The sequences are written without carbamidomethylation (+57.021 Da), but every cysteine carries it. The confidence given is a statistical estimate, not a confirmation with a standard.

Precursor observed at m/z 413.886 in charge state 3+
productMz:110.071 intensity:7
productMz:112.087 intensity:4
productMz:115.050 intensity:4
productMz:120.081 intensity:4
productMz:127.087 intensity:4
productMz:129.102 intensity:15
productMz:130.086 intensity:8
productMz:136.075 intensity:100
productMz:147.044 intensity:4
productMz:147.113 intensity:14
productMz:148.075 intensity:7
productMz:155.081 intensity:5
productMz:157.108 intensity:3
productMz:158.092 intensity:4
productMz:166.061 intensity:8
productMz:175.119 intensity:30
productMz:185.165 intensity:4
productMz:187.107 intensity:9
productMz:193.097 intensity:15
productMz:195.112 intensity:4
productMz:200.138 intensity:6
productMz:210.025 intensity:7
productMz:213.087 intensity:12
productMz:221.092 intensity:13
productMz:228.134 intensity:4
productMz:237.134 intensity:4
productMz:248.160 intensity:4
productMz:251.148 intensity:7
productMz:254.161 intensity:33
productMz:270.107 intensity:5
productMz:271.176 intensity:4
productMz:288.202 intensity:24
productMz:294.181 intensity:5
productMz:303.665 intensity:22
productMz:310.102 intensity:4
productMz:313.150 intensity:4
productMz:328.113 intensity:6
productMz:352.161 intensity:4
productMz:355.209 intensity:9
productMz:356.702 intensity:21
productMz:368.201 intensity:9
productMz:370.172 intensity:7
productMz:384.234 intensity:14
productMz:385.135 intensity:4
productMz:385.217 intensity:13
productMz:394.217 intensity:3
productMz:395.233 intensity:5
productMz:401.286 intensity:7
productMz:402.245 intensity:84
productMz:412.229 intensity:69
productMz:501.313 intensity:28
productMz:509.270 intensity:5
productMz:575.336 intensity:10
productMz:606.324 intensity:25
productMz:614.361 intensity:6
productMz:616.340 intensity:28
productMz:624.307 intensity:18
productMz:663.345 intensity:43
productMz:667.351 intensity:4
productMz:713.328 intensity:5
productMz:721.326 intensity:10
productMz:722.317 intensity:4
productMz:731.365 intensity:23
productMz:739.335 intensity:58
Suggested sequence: RPTGPDDVNLR (secure)
Modifications: none
Formula: C51H86N18O18
Monoisotopic mass: 1238.6367 Da
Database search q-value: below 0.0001
Stretches of unproven order: R1-P2
Matched peaks: 402.25 y3, 412.23 b4, 739.34 b7, 254.16 b2, 175.12 y1, 501.31 y4, 616.34 y5, 288.20 y2, 731.37 y6, 624.31 b6, 384.23 y3-18, 385.22 y3-17, 213.09 internal PD, 721.33 b7-18, 355.21 b3, 370.17 b7^2, 328.11 internal PDD, 200.14 internal NL-28, 270.11 internal GPD, 155.08 internal GP, 158.09 y1-17, 112.09 R-17 immonium, 127.09 internal GP-28, 385.14 internal GPDD, 237.13 b2-17, 271.18 y2-17, 228.13 internal NL, 157.11 y1-18, 394.22 b4-18

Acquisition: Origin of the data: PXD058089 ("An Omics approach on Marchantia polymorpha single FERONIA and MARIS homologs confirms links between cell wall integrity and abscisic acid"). Sample: Marchantia polymorpha. The sample: run type: fraction series; material: thallus with rhizoids; pooled conditions: Tak-1, Tak-2, Mpfer-1, Mpmri-1; extract: strong cation exchange fractionation; fraction: SCX fraction 8. Peptides were generated by digestion with trypsin. Fragmentation by HCD; spectra measured on Q Exactive Plus.